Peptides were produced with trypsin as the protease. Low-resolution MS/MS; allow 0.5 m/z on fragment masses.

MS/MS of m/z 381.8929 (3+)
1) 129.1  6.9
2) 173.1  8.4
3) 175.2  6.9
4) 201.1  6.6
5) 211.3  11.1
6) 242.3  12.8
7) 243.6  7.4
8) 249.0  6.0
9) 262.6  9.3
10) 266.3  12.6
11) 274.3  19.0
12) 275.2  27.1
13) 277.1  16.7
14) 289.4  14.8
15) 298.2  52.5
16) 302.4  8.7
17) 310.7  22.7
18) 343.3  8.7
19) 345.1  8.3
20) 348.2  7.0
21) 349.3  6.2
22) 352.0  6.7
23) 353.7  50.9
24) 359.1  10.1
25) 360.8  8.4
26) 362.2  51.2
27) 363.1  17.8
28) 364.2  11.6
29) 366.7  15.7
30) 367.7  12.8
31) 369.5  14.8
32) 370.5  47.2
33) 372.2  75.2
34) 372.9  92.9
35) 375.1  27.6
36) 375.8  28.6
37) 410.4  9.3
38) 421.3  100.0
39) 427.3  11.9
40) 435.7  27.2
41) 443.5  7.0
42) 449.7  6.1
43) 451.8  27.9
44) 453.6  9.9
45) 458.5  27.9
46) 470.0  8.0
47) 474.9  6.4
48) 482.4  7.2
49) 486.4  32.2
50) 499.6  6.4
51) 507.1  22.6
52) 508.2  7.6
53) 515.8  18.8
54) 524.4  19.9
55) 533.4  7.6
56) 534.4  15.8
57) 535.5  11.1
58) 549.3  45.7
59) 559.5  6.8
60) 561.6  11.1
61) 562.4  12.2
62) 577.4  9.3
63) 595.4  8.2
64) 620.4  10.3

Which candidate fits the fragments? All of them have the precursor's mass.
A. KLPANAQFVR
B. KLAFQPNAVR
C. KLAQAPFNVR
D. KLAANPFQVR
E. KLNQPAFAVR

The answer is A, KLPANAQFVR. Count of matched b and y ions: 19 for A, 9 for B, 8 for C, 11 for D and 8 for E.

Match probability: 0.99
Annotation:
m/z 175.2: y1
m/z 242.3: b2
m/z 262.6: b5(2+)
m/z 274.3: y2
m/z 298.2: b6(2+)
m/z 310.7: y5(2+)
m/z 362.2: b7(2+)
m/z 410.4: b4
m/z 421.3: y3
m/z 435.7: b8(2+)
m/z 451.8: y8(2+)
m/z 524.4: b5
m/z 549.3: y4
m/z 595.4: b6
m/z 620.4: y5